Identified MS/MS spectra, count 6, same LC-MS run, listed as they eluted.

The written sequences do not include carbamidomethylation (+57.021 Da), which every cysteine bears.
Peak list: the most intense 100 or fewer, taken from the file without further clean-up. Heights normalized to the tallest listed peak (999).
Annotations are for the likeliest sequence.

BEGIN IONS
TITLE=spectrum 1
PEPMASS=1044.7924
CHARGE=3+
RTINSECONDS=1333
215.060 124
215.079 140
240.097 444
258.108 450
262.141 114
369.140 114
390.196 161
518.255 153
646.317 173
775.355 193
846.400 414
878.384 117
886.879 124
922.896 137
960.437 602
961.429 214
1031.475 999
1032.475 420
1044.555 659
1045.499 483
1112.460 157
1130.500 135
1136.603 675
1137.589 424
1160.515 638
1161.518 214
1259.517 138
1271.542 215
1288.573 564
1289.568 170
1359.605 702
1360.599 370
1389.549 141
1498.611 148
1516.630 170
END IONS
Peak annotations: y_2 = 262.14, y_3 = 390.20, y_4 = 518.26, y_5 = 646.32, y_6 = 775.36, y_7 = 846.40, y_8 = 960.44, y_9 = 1031.48, y_10 = 1160.52, y_11 = 1288.57, y_12 = 1359.61, b_2 = 258.11, b_9 = 1130.50, b_12 = 1516.63, b_14²⁺ = 886.88, y_11-NH3 = 1271.54, b_2-H2O = 240.10, b_12-H2O = 1498.61, y_9 13C = 1032.48, y_10 13C = 1161.52, y_11 13C = 1289.57, y_12 13C = 1360.60
Candidate: EQTQQEKEEEEQQQAQEANAEQQQDK isolated at M+1
Certainty: 98%
Modified residues: none
Calculated monoisotopic mass: 3130.3559 Da
Order not shown by the fragments: E1-Q2, T3-E9, E10-Q12, D25-K26

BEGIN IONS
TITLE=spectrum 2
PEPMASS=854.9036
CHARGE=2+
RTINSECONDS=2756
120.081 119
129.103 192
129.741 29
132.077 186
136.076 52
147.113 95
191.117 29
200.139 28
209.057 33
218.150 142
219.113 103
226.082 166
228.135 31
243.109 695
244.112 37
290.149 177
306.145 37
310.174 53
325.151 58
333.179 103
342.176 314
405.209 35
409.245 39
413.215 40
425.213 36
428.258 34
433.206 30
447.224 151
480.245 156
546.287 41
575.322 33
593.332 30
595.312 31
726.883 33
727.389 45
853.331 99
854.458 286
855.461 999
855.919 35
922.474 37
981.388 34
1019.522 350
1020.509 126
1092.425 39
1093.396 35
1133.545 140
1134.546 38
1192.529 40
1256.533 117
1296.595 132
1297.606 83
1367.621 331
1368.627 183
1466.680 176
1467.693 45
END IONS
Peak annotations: y_1 = 147.11, y_2 = 218.15, y_3 = 333.18, y_4 = 480.25, y_5 = 593.33, y_8 = 922.47, y_9 = 1019.52, y_10 = 1133.55, y_11 = 1296.60, y_12 = 1367.62, y_13 = 1466.68, b_2 = 243.11, b_3 = 342.18, b_4 = 413.22, y_1-H2O = 129.10, y_2-H2O = 200.14, y_5-H2O = 575.32, b_2-NH3 = 226.08, b_3-NH3 = 325.15, internal QV = 228.14, internal IFDA = 447.22, immonium F = 120.08, b_2 13C = 244.11, y_10 13C = 1134.55, y_11 13C = 1297.61, y_12 13C = 1368.63, y_13 13C = 1467.69
Candidate: NQVAM(diox)NPNNTIFDAK
Certainty: 90%
Modified residues: dioxidation on M5
Calculated monoisotopic mass: 1707.7886 Da
From protein: Heat shock 70 kDa protein cognate 4 (100114493, A0A7M6UWG2)
Position in protein: 57-71
Order not shown by the fragments: N1-Q2, N8-T10

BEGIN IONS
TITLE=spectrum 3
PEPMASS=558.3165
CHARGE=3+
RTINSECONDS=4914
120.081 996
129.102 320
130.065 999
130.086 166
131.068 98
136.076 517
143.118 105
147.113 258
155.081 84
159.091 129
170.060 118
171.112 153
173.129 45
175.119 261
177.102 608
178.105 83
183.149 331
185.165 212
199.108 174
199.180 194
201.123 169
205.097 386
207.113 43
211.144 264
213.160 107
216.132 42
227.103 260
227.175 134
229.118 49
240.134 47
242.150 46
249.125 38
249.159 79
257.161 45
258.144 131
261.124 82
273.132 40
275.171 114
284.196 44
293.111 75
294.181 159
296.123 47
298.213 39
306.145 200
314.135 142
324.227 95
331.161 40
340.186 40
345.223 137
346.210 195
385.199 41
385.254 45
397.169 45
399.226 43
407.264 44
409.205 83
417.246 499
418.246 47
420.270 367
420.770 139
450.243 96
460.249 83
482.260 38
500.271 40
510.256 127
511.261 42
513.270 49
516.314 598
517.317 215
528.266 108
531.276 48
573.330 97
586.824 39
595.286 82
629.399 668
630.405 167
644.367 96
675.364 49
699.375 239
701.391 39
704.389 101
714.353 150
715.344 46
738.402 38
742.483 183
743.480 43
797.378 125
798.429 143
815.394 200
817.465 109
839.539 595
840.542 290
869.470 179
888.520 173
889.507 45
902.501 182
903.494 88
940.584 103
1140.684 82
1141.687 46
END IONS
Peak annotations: y_1 = 147.11, y_2 = 275.17, y_3 = 346.21, y_4 = 417.25, y_5 = 516.31, y_6 = 629.40, y_7 = 742.48, y_8 = 839.54, y_8²⁺ = 420.27, y_9 = 940.58, b_2 = 205.10, b_3 = 306.15, y_1-H2O = 129.10, y_1-NH3 = 130.09, y_2-H2O = 257.16, y_2-NH3 = 258.14, b_7-H2O = 714.35, b_8-H2O = 815.39, a_2 = 177.10, internal VA-CO = 143.12, internal VA = 171.11, internal SL-CO = 173.13, internal PL-CO = 183.15, internal IV-CO = 185.17, internal TP = 199.11, internal LI-CO = 199.18, internal SL = 201.12, internal PL = 211.14, internal IV = 213.16, internal PE = 227.10, internal LI = 227.18, internal VAA = 242.15, internal FT = 249.13, internal IVA = 284.20, internal PES-H2O = 296.12, internal PES = 314.14, internal PLI = 324.23, internal SLTP = 399.23, internal PESLT = 528.27, immonium F = 120.08, a_2 13C = 178.11, y_4 13C = 418.25, y_8²⁺ 13C = 420.77, y_5 13C = 517.32, y_6 13C = 630.41, y_7 13C = 743.48, y_8 13C = 840.54
Candidate: GFTPESLTPLIVAAQK isolated at M+1
Certainty: 99%
Modified residues: none
Calculated monoisotopic mass: 1670.9243 Da
From protein: Electron transfer flavoprotein subunit alpha (A0A7M7ISG8)
Position in protein: 89-104
Order not shown by the fragments: G1-F2, P4-L7

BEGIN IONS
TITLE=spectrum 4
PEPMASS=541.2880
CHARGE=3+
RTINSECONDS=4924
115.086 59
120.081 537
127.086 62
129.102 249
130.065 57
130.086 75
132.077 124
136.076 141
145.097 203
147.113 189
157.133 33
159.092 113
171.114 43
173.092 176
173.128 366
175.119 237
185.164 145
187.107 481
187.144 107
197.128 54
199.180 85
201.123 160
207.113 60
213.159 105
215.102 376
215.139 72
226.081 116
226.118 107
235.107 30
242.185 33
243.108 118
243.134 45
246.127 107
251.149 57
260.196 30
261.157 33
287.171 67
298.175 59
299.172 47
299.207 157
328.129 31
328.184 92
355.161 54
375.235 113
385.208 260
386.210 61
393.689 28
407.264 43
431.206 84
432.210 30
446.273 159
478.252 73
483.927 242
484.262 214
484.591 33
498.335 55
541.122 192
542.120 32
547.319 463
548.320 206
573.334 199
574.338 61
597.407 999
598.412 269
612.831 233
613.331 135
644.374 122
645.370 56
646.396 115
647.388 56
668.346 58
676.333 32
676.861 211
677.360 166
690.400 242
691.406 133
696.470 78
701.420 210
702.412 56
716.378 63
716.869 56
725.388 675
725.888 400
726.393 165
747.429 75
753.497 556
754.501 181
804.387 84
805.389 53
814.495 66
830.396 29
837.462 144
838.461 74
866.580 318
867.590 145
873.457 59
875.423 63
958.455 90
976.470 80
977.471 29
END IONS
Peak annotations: y_1 = 175.12, y_3 = 375.24, y_4 = 446.27, y_5 = 547.32, y_7 = 747.43, y_12²⁺ = 612.83, y_13²⁺ = 676.86, y_14²⁺ = 725.39, y_14³⁺ = 483.93, b_2 = 173.09, b_8 = 804.39, b_9 = 875.42, b_10 = 976.47, y_13-NH3²⁺ = 668.35, y_14-H2O²⁺ = 716.38, y_14-NH3²⁺ = 716.87, b_10-H2O = 958.46, a_2 = 145.10, y_14³⁺ 13C = 484.26, y_5 13C = 548.32, y_12²⁺ 13C = 613.33, y_13²⁺ 13C = 677.36, y_14²⁺ 13C = 725.89, y_14²⁺ 13C2 = 726.39, b_8 13C = 805.39, b_10 13C = 977.47
Candidate: ATPQEIAAATVTALSR plus a sodium ion in place of a proton (+21.982 Da), site not determined
Certainty: 90%
From protein: Fructose-bisphosphate aldolase (100118253, A0A7M7Q3V4)
Position in protein: 246-261

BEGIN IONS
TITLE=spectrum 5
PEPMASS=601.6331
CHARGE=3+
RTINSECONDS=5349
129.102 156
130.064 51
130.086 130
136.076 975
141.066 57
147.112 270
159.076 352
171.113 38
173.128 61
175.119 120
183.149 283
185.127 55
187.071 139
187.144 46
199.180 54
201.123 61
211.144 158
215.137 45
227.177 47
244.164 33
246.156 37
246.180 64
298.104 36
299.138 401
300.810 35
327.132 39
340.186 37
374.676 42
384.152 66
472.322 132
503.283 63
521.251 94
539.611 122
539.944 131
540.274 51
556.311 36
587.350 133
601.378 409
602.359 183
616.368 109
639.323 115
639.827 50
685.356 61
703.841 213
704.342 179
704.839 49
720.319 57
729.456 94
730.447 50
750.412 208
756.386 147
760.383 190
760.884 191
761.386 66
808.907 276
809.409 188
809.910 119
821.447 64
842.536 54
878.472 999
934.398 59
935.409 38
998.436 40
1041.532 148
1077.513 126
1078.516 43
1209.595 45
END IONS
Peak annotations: y_1 = 147.11, y_2 = 246.18, y_4 = 556.31, y_5 = 685.36, y_6 = 756.39, y_9 = 1077.51, y_11²⁺ = 639.32, y_12²⁺ = 703.84, y_13²⁺ = 760.38, y_14²⁺ = 808.91, y_14³⁺ = 539.61, b_2 = 187.07, b_9 = 934.40, y_1-H2O = 129.10, y_1-NH3 = 130.09, a_2 = 159.08, internal IG = 171.11, internal SI-CO = 173.13, internal PL-CO = 183.15, internal LA = 185.13, internal SI = 201.12, internal PL = 211.14, internal PLE = 340.19, immonium Y = 136.08, y_14³⁺ 13C = 539.94, y_14³⁺ 13C2 = 540.27, y_11²⁺ 13C = 639.83, y_12²⁺ 13C = 704.34, y_12²⁺ 13C2 = 704.84, y_13²⁺ 13C = 760.88, y_13²⁺ 13C2 = 761.39, y_14²⁺ 13C = 809.41, y_14²⁺ 13C2 = 809.91, b_9 13C = 935.41, y_9 13C = 1078.52
Candidate: DAPLESIGELAEFYVK and a sodium ion in place of a proton (+21.982 Da), position not fixed by the fragments
Certainty: 90%
From protein: Fatty acid synthase (100121447, A0A7M7GC03)
Position in protein: 2180-2195

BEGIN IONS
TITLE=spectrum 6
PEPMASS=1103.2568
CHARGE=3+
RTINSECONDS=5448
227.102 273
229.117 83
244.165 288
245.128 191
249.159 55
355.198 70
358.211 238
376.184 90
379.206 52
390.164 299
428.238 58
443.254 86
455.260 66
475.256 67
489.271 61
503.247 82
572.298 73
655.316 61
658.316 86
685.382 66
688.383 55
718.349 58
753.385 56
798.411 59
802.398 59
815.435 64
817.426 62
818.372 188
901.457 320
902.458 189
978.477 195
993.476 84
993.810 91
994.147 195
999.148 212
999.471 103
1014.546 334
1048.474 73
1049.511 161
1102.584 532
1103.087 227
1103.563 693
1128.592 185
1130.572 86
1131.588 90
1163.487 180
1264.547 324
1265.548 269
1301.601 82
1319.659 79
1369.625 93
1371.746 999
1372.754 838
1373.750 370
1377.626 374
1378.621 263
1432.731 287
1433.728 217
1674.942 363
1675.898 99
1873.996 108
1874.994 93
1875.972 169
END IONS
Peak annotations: y_2 = 244.17, y_4 = 443.25, y_5 = 572.30, y_6 = 685.38, y_8 = 901.46, y_9 = 1014.55, y_12 = 1371.75, y_16 = 1874.00, b_10 = 978.48, b_11 = 1049.51, b_14 = 1319.66, b_15 = 1432.73, y_3-NH3 = 355.20, y_14-H2O²⁺ = 815.44, b_12-H2O = 1130.57, b_12-NH3 = 1131.59, internal PE = 227.10, internal PF = 245.13, internal LPF = 358.21, internal PEY = 390.16, internal LPEY = 503.25, y_8 13C = 902.46, y_12 13C = 1372.75, y_12 13C2 = 1373.75, b_15 13C = 1433.73, y_16 13C = 1874.99
Candidate: SAASYTLGNIAVGNLPEYLPFILSEIEAQPK isolated at M+2
Certainty: 90%
Modified residues: none
Calculated monoisotopic mass: 3304.7231 Da
From protein: TATA-binding protein interacting (TIP20) domain-containing protein (A0A7M7G789)
Position in protein: 872-902
Order not shown by the fragments: S1-I10, V12-N14, P16-L19, P20-I22, S24-E25, A28-Q29, P30-K31

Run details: This one is from Nasonia vitripennis. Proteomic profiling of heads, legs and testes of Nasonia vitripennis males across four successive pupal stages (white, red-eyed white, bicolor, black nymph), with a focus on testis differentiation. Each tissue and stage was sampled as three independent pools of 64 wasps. The sample was digested using trypsin. Acquisition instrument: Q Exactive HF.